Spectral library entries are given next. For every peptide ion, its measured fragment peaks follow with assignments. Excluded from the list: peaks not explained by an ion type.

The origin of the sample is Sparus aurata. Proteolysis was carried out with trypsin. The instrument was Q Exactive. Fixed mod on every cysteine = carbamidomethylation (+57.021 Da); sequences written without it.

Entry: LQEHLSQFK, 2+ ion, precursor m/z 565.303
84.045/0.103 = immonium E-H2O
84.081/0.280 = immonium K-NH3
86.097/1.000 = immonium L/I
101.071/0.092 = immonium Q
102.055/0.114 = immonium E
110.071/0.139 = immonium H
120.081/0.332 = immonium F
129.102/0.290 = y1-H2O
130.086/0.074 = y1-NH3
147.112/0.206 = y1
225.122/0.089 = b2-NH3
242.149/0.165 = b2
294.180/0.064 = y2
435.727/0.078 = y7-H2O^2
491.219/0.068 = b4-NH3
509.268/0.125 = y4
622.357/0.105 = y5
759.410/0.083 = y6
888.451/0.066 = y7
Match confidence: 99%